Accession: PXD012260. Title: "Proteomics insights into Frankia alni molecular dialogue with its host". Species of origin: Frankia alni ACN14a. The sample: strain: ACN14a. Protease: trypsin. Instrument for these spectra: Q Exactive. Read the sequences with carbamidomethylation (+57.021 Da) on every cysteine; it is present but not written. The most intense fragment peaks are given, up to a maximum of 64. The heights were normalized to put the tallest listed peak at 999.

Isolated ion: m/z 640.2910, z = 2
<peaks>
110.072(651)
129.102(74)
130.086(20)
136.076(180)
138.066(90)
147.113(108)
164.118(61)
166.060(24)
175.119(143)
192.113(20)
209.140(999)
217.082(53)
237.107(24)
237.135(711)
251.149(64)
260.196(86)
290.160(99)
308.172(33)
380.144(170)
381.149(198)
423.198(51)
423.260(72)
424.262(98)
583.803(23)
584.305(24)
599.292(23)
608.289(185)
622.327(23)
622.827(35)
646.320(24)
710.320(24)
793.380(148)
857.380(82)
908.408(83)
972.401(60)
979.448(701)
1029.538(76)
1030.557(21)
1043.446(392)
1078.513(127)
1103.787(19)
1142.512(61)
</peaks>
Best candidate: HVADFSAM(+15.99)TER, probability 0.99
Error: +0.9 ppm; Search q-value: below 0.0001; Neutral mass: 1278.567 Da
Fragment assignments:
<peaks>
110.072(651) [H immonium]
129.102(74) [?]
130.086(20) [?]
136.076(180) [?]
138.066(90) [?]
147.113(108) [?]
164.118(61) [?]
166.060(24) [?]
175.119(143) [y1]
192.113(20) [?]
209.140(999) [a2]
217.082(53) [?]
237.107(24) [?]
237.135(711) [b2]
251.149(64) [?]
260.196(86) [?]
290.160(99) [b3-H2O]
308.172(33) [b3]
380.144(170) [?]
381.149(198) [?]
423.198(51) [b4]
423.260(72) [?]
424.262(98) [?]
583.803(23) [?]
584.305(24) [?]
599.292(23) [?]
608.289(185) [precursor-CH4SO^2+]
622.327(23) [?]
622.827(35) [?]
646.320(24) [?]
710.320(24) [y6]
793.380(148) [y7-CH4SO]
857.380(82) [y7]
908.408(83) [y8-CH4SO]
972.401(60) [y8]
979.448(701) [y9-CH4SO]
1029.538(76) [?]
1030.557(21) [?]
1043.446(392) [y9]
1078.513(127) [y10-CH4SO]
1103.787(19) [?]
1142.512(61) [y10]
</peaks>